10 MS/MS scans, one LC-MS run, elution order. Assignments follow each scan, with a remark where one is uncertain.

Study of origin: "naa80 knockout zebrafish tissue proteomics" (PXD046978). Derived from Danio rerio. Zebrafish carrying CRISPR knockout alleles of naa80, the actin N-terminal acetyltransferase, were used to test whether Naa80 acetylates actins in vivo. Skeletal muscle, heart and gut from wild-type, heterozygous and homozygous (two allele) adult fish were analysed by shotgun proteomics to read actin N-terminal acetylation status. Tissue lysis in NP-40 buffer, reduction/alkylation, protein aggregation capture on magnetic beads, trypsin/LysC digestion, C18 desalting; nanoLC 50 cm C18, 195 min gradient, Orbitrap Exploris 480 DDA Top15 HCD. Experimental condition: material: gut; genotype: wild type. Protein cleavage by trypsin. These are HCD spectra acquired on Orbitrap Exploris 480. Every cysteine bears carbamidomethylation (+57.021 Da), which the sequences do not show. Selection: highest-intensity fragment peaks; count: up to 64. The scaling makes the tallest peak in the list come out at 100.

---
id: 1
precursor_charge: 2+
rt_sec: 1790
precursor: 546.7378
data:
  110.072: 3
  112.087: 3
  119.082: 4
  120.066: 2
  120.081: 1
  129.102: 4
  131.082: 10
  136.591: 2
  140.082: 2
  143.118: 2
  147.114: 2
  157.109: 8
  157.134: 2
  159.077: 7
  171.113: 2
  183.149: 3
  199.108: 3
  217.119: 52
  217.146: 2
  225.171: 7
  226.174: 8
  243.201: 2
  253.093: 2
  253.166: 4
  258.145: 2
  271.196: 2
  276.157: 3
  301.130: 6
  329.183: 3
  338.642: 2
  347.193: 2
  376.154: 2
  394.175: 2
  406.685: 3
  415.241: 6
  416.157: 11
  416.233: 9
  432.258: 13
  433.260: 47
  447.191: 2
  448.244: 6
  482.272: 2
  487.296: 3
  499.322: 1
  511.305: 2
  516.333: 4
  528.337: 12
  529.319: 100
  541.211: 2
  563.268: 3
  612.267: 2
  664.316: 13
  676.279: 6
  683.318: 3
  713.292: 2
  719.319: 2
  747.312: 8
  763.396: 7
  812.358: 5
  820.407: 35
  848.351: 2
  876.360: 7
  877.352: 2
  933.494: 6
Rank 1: YHDIM(ox)AEPT [99%]
Modifications: oxidation on M5; Bonds covered: 6 of 8
What each peak is:
m/z 110.072: immonium H
m/z 120.066: y1+
m/z 199.108: y2-H2O+
m/z 217.119: y2+
m/z 301.130: b2+
m/z 338.642: b5++
m/z 376.154: internal DIM(ox)
m/z 416.157: b3+
m/z 447.191: internal DIM(ox)A
m/z 676.279: b5+
m/z 683.318: b6-CH4SO+
m/z 719.319: a6+
m/z 747.312: b6+
m/z 812.358: b7-CH4SO+
m/z 876.360: b7+

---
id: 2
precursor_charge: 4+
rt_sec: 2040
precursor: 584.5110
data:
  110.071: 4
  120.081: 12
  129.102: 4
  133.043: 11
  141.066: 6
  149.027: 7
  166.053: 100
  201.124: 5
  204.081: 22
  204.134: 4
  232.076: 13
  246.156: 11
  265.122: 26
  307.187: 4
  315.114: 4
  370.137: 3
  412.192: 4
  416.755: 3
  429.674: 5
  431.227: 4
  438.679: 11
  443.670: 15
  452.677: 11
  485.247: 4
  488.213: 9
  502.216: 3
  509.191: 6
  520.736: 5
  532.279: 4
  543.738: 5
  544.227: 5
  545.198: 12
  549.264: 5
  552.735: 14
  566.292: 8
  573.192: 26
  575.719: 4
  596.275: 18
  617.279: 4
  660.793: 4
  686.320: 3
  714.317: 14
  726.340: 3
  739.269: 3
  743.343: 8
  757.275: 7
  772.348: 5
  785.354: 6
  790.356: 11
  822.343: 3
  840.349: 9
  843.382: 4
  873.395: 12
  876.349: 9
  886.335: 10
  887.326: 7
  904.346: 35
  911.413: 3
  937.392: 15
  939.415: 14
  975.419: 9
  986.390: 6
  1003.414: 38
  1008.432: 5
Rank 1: REQAGGDATESFEDVGHSTDAR [99%]
Modifications: none; Bonds covered: 9 of 21
What each peak is:
m/z 110.071: immonium H
m/z 120.081: immonium F
m/z 246.156: y2+
m/z 485.247: b4+
m/z 549.264: y5+
m/z 617.279: y11++
m/z 660.793: y12++
m/z 686.320: y6+
m/z 714.317: b7+
m/z 743.343: y7+
m/z 785.354: b8+

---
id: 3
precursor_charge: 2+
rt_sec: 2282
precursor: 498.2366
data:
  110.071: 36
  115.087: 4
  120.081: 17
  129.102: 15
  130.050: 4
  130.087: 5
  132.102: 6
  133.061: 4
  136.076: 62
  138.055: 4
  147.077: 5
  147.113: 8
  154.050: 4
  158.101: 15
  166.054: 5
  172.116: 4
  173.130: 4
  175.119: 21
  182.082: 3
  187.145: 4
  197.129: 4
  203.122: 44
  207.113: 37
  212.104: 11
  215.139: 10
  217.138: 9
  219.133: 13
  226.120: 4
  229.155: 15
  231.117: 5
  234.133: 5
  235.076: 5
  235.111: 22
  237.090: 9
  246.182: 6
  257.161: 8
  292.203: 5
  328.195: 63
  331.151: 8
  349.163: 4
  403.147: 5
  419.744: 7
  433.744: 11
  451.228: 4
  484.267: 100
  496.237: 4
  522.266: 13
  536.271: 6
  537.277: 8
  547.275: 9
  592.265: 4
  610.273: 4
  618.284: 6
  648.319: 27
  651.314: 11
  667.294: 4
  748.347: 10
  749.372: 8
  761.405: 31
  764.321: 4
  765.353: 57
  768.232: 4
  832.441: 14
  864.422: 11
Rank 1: MVNEAERF [80%]; else other [20%]
What each peak is:
m/z 120.081: immonium F
m/z 203.122: a2+
m/z 231.117: b2+
m/z 451.228: y3+
m/z 522.266: y4+
m/z 651.314: y5+
m/z 765.353: y6+
m/z 864.422: y7+

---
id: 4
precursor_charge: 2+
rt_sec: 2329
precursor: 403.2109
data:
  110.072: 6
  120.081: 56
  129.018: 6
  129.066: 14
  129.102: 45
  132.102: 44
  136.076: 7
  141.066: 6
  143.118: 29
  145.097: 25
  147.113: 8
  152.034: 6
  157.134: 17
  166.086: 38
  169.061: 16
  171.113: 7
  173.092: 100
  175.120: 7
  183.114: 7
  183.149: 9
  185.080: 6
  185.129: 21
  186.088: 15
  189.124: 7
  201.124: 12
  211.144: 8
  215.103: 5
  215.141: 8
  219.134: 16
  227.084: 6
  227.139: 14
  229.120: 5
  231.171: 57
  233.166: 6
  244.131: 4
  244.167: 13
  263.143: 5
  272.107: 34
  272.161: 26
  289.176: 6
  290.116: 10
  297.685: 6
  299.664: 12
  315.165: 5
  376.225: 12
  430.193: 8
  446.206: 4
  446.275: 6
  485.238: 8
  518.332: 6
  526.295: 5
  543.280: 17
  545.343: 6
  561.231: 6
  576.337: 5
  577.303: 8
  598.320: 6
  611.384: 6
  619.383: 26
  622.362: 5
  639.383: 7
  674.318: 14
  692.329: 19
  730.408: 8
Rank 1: no confident match

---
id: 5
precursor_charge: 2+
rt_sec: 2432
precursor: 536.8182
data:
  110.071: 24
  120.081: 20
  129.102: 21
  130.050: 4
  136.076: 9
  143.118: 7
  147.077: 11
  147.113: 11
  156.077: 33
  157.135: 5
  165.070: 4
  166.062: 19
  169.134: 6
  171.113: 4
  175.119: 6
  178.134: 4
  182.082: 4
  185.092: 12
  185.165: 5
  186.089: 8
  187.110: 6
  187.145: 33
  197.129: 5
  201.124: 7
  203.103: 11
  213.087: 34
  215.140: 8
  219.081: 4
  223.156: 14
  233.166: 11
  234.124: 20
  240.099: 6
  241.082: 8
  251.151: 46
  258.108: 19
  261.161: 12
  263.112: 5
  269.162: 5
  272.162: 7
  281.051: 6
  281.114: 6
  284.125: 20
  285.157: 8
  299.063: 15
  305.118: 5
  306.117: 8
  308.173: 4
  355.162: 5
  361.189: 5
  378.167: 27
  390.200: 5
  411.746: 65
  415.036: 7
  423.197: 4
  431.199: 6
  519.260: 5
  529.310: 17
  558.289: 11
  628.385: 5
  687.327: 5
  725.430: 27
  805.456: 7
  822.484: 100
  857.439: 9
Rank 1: LHPPVPGISR [99%]
Modifications: none; Bonds covered: 5 of 9
What each peak is:
m/z 110.071: immonium H
m/z 175.119: y1+
m/z 223.156: a2+
m/z 251.151: b2+
m/z 411.746: y8++
m/z 529.310: y5+
m/z 628.385: y6+
m/z 725.430: y7+
m/z 805.456: y8-NH3+
m/z 822.484: y8+

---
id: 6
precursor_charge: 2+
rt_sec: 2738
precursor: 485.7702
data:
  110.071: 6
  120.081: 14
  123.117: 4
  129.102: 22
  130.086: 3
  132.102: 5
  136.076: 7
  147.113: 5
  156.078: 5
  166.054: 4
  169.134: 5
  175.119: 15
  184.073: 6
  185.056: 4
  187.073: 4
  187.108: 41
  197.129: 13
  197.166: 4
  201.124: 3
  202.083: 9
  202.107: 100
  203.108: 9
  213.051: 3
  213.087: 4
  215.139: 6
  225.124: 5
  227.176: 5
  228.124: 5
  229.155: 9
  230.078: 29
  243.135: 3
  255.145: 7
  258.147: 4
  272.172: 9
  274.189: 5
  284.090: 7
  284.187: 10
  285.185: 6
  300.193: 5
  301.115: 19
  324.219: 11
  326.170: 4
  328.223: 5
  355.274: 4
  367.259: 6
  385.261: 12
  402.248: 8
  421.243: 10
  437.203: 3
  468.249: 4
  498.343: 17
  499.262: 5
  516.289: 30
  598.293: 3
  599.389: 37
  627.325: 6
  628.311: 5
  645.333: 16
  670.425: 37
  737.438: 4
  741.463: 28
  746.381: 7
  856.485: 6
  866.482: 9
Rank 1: NDAATILPR [99%]
Modifications: none; Bonds covered: 7 of 8
What each peak is:
m/z 175.119: y1+
m/z 202.083: a2+
m/z 213.051: b2-NH3+
m/z 230.078: b2+
m/z 255.145: y2-NH3+
m/z 272.172: y2+
m/z 284.090: b3-NH3+
m/z 301.115: b3+
m/z 328.223: internal TIL
m/z 498.343: y4+
m/z 599.389: y5+
m/z 670.425: y6+
m/z 741.463: y7+
m/z 856.485: y8+

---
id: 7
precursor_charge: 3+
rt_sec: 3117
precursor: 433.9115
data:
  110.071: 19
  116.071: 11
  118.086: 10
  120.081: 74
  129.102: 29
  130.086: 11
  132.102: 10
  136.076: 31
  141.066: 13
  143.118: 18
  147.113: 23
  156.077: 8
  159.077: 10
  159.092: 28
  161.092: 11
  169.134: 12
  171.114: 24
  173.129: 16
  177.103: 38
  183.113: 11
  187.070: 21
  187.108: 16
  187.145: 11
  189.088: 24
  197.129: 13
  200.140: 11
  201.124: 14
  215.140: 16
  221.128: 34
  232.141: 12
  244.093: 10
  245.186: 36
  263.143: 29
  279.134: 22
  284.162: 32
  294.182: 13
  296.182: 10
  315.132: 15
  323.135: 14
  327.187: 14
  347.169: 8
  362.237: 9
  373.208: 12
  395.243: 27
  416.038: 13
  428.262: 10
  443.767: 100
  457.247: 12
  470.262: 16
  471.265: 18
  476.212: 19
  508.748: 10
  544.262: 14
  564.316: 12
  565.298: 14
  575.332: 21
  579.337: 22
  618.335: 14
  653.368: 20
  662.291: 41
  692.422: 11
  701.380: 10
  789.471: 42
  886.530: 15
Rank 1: ADQVPPLGHLPR [99%]
Modifications: none; Bonds covered: 6 of 11
What each peak is:
m/z 110.071: immonium H
m/z 159.077: a2+
m/z 187.070: b2+
m/z 294.182: internal VPP
m/z 315.132: b3+
m/z 395.243: y7++
m/z 443.767: y8++
m/z 579.337: y5+
m/z 692.422: y6+
m/z 789.471: y7+
m/z 886.530: y8+

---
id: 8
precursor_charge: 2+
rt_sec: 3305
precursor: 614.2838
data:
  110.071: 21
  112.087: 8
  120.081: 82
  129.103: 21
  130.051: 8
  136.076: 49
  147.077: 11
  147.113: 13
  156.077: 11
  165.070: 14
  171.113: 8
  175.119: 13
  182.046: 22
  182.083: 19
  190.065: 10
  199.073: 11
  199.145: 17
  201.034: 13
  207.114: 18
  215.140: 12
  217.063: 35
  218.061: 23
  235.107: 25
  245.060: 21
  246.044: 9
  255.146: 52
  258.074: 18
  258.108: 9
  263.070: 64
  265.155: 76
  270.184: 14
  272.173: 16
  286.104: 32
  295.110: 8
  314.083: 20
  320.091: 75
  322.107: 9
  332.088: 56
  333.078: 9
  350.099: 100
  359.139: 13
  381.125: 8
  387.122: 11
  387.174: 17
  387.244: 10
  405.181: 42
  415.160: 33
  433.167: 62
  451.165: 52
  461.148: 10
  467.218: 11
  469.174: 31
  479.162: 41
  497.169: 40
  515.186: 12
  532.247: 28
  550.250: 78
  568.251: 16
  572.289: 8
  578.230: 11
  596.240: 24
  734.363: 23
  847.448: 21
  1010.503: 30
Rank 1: GCYLTDEELK [65%]; else other [35%]
What each peak is:
m/z 129.103: y1-H2O+
m/z 136.076: immonium Y
m/z 147.113: y1+
m/z 190.065: a2+
m/z 218.061: b2+
m/z 381.125: b3+
m/z 734.363: y6+
m/z 847.448: y7+
m/z 1010.503: y8+

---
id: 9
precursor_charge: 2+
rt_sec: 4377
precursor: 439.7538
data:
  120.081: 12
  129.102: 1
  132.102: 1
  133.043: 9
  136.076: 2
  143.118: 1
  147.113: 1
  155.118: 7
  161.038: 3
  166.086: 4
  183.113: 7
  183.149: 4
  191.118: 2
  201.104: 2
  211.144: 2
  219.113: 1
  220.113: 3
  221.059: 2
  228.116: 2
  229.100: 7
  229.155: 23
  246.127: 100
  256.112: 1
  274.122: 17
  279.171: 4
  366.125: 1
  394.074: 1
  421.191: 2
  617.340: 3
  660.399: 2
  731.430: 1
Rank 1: FAVDSVLK [55%]; else FALEVATK [10%]; else other [35%]
The evidence is split between these peptides.
What each peak is (top candidate):
m/z 120.081: immonium F
m/z 129.102: y1-H2O+
m/z 147.113: y1+
m/z 191.118: a2+
m/z 201.104: b2-H2O+
m/z 219.113: b2+
m/z 660.399: y6+
m/z 731.430: y7+

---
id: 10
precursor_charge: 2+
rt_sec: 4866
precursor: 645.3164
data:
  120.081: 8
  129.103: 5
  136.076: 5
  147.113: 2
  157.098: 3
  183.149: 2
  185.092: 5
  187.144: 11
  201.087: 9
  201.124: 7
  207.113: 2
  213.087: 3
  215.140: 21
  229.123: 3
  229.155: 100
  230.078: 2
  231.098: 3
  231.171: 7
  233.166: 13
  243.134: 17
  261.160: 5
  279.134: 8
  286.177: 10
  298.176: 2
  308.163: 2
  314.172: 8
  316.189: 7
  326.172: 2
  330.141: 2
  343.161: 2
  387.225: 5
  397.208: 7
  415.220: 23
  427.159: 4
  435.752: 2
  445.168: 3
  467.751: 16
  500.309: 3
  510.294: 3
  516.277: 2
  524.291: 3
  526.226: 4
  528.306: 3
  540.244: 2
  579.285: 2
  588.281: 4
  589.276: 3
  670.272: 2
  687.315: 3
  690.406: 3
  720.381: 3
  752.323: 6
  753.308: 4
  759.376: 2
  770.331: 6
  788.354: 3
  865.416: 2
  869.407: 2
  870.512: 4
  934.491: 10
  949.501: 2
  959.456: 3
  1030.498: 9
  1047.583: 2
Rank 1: ETIDNNTVSSPL [80%]; else other [20%]
What each peak is:
m/z 213.087: b2-H2O+
m/z 229.155: y2+
m/z 231.098: b2+
m/z 298.176: y3-H2O+
m/z 316.189: y3+
m/z 326.172: b3-H2O+
m/z 330.141: internal NNT
m/z 343.161: internal IDN
m/z 445.168: internal DNNT
m/z 670.272: b6-NH3+
m/z 770.331: b7-H2O+
m/z 788.354: b7+
m/z 869.407: b8-H2O+